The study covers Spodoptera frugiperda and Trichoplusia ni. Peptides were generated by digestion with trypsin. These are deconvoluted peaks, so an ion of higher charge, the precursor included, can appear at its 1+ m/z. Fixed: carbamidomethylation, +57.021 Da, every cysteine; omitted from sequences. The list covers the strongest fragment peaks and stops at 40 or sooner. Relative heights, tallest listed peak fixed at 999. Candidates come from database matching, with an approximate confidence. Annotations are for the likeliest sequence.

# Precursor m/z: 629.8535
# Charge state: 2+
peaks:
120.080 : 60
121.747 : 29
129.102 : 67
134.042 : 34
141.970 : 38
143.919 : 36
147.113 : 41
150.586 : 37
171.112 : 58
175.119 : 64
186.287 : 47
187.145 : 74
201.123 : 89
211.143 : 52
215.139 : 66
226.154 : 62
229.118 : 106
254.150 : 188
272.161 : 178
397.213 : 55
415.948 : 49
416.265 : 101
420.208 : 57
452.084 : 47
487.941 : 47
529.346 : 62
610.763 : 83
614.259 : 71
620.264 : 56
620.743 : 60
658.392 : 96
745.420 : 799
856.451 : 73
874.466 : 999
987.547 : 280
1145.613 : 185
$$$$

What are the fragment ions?
y1 +R (175.12), y4 +AAV (416.27), y5 +L (529.35), y6 +E (658.39), y7 +S (745.42), y8 +E (874.47), y9 +L (987.55), y11 +GT (1145.61), b2 +LG (171.11), b3 +T (272.16), y8-H2O (856.45), b3-H2O (254.15), TL-CO internal (187.15), TL internal (215.14)

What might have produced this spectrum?
1. LGTLESELAAVR - almost certain